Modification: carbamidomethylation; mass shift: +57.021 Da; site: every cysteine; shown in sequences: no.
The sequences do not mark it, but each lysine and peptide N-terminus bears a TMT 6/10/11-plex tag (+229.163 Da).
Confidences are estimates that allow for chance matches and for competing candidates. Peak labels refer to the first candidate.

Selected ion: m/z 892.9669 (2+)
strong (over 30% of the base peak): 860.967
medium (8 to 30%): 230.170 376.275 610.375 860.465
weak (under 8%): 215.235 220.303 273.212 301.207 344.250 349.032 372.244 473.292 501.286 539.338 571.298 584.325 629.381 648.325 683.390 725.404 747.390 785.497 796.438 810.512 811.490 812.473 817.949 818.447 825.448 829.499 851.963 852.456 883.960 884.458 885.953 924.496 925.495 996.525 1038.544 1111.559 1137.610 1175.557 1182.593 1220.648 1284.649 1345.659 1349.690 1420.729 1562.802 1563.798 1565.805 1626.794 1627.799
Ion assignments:
y1	376.275
y2	539.338
y3	610.375
y4	725.404
y5	796.438
y6	924.496
y7	1038.544
y8	1137.610
y9	1284.649
b1	301.207
b2	372.244
b3	501.286
b4	648.325
b5	747.390
b9	1175.557
y9-64	1220.648
y10-64	1349.690
y11-64	1420.729
b4-64	584.325
b5-64	683.390
b7-64	925.495
b8-64	996.525
b9-64	1111.559
b10-64	1182.593
b11-64	1345.659
a1	273.212
a2	344.250
a3	473.292
prec-64^2	860.967
prec-18^2	883.960
prec-17^2	884.458
whole tag	230.170
Possible identities: {"AAEM(ox)VNQADAYK": 0.99}
Monoisotopic mass: 1783.9180 Da | Error: +0.7 ppm | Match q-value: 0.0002 | Protein: Protein HflK (hflK, A0A6P1ZMT4) | Protein's organism: Oceanidesulfovibrio marinus | Neutral mass: 1783.919 Da | Order taken from the database: none

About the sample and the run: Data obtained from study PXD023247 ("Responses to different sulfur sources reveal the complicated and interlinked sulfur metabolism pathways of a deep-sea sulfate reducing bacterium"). Material from Oceanidesulfovibrio marinus was analysed. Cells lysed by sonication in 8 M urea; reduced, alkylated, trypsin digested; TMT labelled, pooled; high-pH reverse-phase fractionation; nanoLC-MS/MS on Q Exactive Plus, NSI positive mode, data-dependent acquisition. The sample: run type: fraction series; strain: CS1; material: cells. The digesting enzyme was trypsin. Acquired on Q Exactive Plus with HCD.